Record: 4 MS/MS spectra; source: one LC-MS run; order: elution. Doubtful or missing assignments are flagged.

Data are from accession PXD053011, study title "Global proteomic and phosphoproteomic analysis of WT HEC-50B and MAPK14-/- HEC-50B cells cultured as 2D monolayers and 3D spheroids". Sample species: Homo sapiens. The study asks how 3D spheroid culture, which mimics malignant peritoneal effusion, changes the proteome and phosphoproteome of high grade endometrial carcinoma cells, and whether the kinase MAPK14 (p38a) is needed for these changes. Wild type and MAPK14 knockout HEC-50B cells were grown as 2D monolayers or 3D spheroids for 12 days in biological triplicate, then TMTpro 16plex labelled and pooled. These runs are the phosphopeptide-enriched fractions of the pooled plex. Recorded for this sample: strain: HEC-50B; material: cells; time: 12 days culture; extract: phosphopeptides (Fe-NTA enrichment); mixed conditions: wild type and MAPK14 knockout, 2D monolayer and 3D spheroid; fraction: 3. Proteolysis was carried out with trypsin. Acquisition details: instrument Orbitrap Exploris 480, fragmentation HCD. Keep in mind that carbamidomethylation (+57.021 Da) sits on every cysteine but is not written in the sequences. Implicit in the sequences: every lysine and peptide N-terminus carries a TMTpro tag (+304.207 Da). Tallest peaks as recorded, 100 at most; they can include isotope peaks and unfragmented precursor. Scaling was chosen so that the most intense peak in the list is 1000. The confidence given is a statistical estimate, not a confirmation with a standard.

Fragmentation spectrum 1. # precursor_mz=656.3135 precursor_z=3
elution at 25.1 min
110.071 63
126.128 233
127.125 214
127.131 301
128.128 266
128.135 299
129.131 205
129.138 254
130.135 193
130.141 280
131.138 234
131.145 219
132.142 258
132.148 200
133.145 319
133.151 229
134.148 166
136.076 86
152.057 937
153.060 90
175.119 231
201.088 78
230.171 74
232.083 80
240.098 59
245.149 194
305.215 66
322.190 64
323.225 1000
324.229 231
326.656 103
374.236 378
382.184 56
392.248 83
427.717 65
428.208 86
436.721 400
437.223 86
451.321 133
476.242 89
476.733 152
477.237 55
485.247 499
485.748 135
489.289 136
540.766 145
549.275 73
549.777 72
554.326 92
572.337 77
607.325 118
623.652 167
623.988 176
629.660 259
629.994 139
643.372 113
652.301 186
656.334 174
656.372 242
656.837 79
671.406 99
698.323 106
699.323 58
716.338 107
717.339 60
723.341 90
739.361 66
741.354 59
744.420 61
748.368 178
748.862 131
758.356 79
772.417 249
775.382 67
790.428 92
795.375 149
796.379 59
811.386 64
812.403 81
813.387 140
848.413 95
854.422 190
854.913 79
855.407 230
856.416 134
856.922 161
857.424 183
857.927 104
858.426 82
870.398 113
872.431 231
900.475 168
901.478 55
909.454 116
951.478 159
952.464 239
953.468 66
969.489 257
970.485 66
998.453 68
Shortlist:
1. S[+79.9663]PTAEQPPGGGDSARR	very strong, 99%
Molecular formula: C71[13C]7H129N24[15N]2O31P
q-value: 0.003
Source protein: NGFI-A-binding protein 2 (NAB2, Q15742)
Observed mass: 1965.919 Da
Annotation: 126.128: tag reporter; 127.125: tag reporter; 127.131: tag reporter; 128.128: tag reporter; 128.135: tag reporter; 129.131: tag reporter; 129.138: tag reporter; 130.135: tag reporter; 130.141: tag reporter; 131.138: tag reporter; 131.145: tag reporter; 132.142: tag reporter; 132.148: tag reporter; 133.145: tag reporter; 133.151: tag reporter; 134.148: tag reporter; 175.119: y1; 201.088: AE internal; 245.149: y4²⁺; 305.215: cleaved tag; 427.717: y9-H2O²⁺; 428.208: y9-NH3²⁺; 436.721: y9²⁺; 437.223: y9²⁺ isotope; 476.242: y10-H2O²⁺; 476.733: y10-NH3²⁺; 477.237: y10-NH3²⁺ isotope; 485.247: y10²⁺; 485.748: y10²⁺ isotope; 489.289: y4; 540.766: y11-NH3²⁺; 549.275: y11²⁺; 549.777: y11²⁺ isotope; 572.337: b3-H3PO4; 623.652: prec-H3PO4³⁺; 623.988: prec-H3PO4³⁺ isotope; 643.372: b4-H3PO4; 652.301: b3-H2O; 723.341: b4-H2O; 739.361: y15-H2O²⁺; 741.354: b4; 748.368: y15²⁺; 758.356: y8-NH3; 772.417: b5-H3PO4; 775.382: y8; 854.422: y9-H2O; 855.407: y9-NH3; 856.416: y9-NH3 isotope; 870.398: b5; 872.431: y9; 900.475: b6-H3PO4; 901.478: b6-H3PO4 isotope; 951.478: y10-H2O; 952.464: y10-NH3; 953.468: y10-NH3 isotope; 969.489: y10; 970.485: y10 isotope; 998.453: b6

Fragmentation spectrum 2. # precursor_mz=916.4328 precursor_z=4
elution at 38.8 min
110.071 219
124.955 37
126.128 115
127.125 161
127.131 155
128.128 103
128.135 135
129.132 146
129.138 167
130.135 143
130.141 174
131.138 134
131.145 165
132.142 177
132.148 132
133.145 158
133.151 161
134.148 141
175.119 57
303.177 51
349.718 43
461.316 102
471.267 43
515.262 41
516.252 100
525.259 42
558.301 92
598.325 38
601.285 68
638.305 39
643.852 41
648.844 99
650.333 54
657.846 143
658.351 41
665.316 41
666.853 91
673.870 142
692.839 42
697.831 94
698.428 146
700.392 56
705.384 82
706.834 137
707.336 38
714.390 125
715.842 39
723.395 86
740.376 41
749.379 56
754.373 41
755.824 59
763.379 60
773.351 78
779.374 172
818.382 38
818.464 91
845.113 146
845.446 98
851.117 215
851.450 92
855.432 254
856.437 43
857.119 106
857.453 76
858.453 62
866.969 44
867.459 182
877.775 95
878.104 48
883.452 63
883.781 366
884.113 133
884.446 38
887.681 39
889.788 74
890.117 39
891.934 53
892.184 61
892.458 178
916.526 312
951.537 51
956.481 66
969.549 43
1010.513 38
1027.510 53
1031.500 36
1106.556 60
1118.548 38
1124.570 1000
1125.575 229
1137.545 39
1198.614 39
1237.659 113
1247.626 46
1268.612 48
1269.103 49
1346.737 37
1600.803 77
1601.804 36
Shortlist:
1. SEEELHGDQTDFGQGSQS[+79.9663]PQKQEEQR	moderate, 70%
2. SEEELHGDQTDFGQGS[+79.9663]QSPQKQEEQR	very weak, 20%
The doubt is over which residue is modified.
Source protein: Protein phosphatase Slingshot homolog 3 (SSH3, Q8TE77)
Observed mass: 3661.702 Da
Annotation (best match): 110.071: immonium H; 126.128: tag reporter; 127.125: tag reporter; 127.131: tag reporter; 128.128: tag reporter; 128.135: tag reporter; 129.132: tag reporter; 129.138: tag reporter; 130.135: tag reporter; 130.141: tag reporter; 131.138: tag reporter; 131.145: tag reporter; 132.142: tag reporter; 132.148: tag reporter; 133.145: tag reporter; 133.151: tag reporter; 134.148: tag reporter; 175.119: y1; 303.177: y2; 515.262: b6²⁺; 601.285: b8²⁺; 650.333: b3; 665.316: b9²⁺; 673.870: y8²⁺; 706.834: b10-H2O²⁺; 707.336: b10-H2O²⁺ isotope; 715.842: b10²⁺; 773.351: b11²⁺; 779.374: b4; 818.464: QKQE internal; 891.934: prec-H3PO4⁴⁺; 892.184: prec-H3PO4⁴⁺ isotope; 892.458: b5; 1010.513: y15-H3PO4²⁺; 1118.548: y17-H3PO4²⁺; 1268.612: y20-H3PO4²⁺; 1346.737: y8

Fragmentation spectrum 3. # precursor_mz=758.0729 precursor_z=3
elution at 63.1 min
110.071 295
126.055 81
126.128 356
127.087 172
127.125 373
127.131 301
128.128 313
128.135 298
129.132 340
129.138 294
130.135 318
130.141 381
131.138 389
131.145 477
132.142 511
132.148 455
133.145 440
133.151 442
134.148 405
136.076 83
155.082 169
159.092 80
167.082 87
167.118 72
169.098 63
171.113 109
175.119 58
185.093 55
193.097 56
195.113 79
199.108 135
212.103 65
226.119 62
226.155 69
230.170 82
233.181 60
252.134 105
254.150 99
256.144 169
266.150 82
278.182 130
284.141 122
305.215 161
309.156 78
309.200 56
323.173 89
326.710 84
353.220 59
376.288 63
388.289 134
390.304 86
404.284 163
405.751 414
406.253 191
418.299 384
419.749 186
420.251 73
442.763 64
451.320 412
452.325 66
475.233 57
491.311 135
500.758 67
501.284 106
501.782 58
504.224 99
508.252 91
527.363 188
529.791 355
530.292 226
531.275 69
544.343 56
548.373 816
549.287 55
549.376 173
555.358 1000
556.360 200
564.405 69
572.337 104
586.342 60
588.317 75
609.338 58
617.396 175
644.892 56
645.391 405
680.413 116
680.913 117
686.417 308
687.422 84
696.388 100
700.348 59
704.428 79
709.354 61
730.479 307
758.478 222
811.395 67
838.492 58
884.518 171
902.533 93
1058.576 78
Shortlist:
1. LHPWYGITPTSS[+79.9663]PK	very strong, 98%
Molecular formula: C91[13C]14H161N20[15N]4O29P
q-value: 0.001
Source protein: MICAL-like protein 1 (MICALL1, Q8N3F8)
Observed mass: 2271.197 Da
Annotation: 110.071: immonium H; 126.128: tag reporter; 127.125: tag reporter; 127.131: tag reporter; 128.128: tag reporter; 128.135: tag reporter; 129.132: tag reporter; 129.138: tag reporter; 130.135: tag reporter; 130.141: tag reporter; 131.138: tag reporter; 131.145: tag reporter; 132.142: tag reporter; 132.148: tag reporter; 133.145: tag reporter; 133.151: tag reporter; 134.148: tag reporter; 136.076: immonium Y; 159.092: immonium W; 171.113: GI internal; 199.108: TP internal; 256.144: PW-CO internal; 278.182: b2²⁺; 284.141: PW internal; 305.215: cleaved tag; 309.200: y3-H3PO4²⁺; 326.710: b3²⁺; 390.304: a1; 418.299: b1; 419.749: b4²⁺; 420.251: b4²⁺ isotope; 451.320: y1; 452.325: y1 isotope; 500.758: y6²⁺; 501.284: b5²⁺; 501.782: b5²⁺ isotope; 504.224: PWYG internal; 527.363: a2; 529.791: b6²⁺; 530.292: b6²⁺ isotope; 548.373: y2; 549.376: y2 isotope; 555.358: b2; 556.360: b2 isotope; 617.396: y3-H3PO4; 704.428: y4-H3PO4; 709.354: y10-NH3²⁺; 838.492: b4; 902.533: y6-H3PO4; 1058.576: b6

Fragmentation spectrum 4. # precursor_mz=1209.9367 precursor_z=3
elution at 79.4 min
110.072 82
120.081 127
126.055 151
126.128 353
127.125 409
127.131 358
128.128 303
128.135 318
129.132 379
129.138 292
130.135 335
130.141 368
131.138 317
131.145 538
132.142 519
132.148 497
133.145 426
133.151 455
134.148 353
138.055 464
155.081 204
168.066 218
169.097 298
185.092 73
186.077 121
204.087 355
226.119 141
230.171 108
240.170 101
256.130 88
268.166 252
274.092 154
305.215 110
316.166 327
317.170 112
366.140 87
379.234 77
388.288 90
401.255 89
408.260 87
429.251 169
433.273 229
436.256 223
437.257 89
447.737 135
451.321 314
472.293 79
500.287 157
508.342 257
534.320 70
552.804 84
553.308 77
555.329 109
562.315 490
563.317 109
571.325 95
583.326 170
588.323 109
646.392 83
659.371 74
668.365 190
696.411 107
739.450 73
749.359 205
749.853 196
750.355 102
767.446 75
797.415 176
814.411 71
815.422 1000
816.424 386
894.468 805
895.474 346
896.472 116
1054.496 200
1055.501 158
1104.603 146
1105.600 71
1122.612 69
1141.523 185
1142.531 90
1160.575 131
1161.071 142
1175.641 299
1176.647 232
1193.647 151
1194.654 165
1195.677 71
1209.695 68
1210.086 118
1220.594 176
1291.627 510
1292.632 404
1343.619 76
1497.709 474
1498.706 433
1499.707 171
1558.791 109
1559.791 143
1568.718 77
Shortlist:
1. QEPSS[+79.9663]PPLAPGLPAFLAAPGTTSCPECGK as its M+2 isotope	very strong, 98%
Molecular formula: C144[13C]14H252N35[15N]4O51PS2
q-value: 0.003
Source protein: Zinc finger protein 444 (ZNF444, Q8N0Y2)
Observed mass: 3626.788 Da (M+2 peak)
Annotation: 120.081: immonium F; 126.128: tag reporter; 127.125: tag reporter; 127.131: tag reporter; 128.128: tag reporter; 128.135: tag reporter; 129.132: tag reporter; 129.138: tag reporter; 130.135: tag reporter; 130.141: tag reporter; 131.138: tag reporter; 131.145: tag reporter; 132.142: tag reporter; 132.148: tag reporter; 133.145: tag reporter; 133.151: tag reporter; 134.148: tag reporter; 155.081: PG internal; 169.097: AP internal; 185.092: PS internal; 226.119: APG internal; 256.130: PGT internal; 268.166: PGL internal; 305.215: cleaved tag; 316.166: PAF internal; 317.170: PAF internal isotope; 379.234: PPLA internal; 429.251: LPAF internal; 433.273: b1; 436.256: PLAPG internal; 437.257: PLAPG internal isotope; 447.737: y5²⁺; 451.321: y1; 500.287: PAFLA internal; 508.342: y2; 534.320: a2; 562.315: b2; 563.317: b2 isotope; 571.325: PAFLAA internal; 583.326: PGLPAF internal; 659.371: b3; 668.365: y3; 749.359: y11²⁺; 797.415: y4; 815.422: b5-H3PO4; 816.424: b5-H3PO4 isotope; 894.468: y5; 895.474: y5 isotope; 896.472: y5 2nd isotope; 1054.496: y6; 1055.501: y6 isotope; 1122.612: b8-H3PO4; 1141.523: y7; 1142.531: y7 isotope; 1193.647: b9-H3PO4; 1194.654: b9-H3PO4 isotope; 1220.594: b8; 1291.627: b9; 1292.632: b9 isotope; 1343.619: y9; 1497.709: y11; 1498.706: y11 isotope; 1499.707: y11 2nd isotope; 1558.791: b12; 1559.791: b12 isotope; 1568.718: y12